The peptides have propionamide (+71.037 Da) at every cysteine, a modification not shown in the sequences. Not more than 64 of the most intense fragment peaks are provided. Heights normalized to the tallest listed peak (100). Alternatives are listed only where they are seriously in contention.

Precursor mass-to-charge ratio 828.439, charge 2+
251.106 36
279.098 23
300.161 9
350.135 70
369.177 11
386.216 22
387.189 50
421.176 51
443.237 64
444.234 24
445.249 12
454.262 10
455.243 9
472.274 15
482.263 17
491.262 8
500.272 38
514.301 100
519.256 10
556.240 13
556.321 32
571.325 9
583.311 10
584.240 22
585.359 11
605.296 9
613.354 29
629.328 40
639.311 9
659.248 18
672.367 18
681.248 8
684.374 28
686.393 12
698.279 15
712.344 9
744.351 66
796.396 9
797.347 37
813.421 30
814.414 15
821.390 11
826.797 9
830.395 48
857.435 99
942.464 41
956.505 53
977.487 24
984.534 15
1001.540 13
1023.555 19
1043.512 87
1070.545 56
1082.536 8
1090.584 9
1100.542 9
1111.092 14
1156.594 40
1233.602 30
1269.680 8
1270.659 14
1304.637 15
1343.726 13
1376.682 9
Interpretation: SALDLLTEEQIGPNR
ID confidence: firm, 99%
PTMs: none
Calculated monoisotopic mass: 1654.8526 Da
Intensity explained: 34%
Organism: Homo sapiens
Observed mass: 1654.863 Da
Ions assigned: b4-H2O 369.177; y3 386.216; b4 387.189; y4 443.237; a5 472.274; b5-H2O 482.263; b5 500.272; y5 556.321; a6 585.359; b6 613.354; y6 684.374; y7-NH3 796.396; y7 813.421; y8 942.464; y9 1043.512; b10-H2O 1082.536; b10 1100.542; y10 1156.594; y11 1269.680; b12 1270.659
Further peaks fit a co-eluting peptide: DYAAYNVLDDPELR, charge 2, m/z 827.40; its peaks: b2 279.098; b3 350.135; y4 514.301; b5 584.240; y5 629.328; b6 698.279; y6 744.351; b7 797.347; y7 857.435; y8 956.505; y9 1070.545

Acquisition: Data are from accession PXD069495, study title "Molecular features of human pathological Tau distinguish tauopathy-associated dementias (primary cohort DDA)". Organism of origin: Homo sapiens. Conditions of this sample: material: cerebral cortex; clinical group: chronic traumatic encephalopathy; extract: sarkosyl-insoluble fraction. Digest: trypsin. Instrument of acquisition: timsTOF Pro.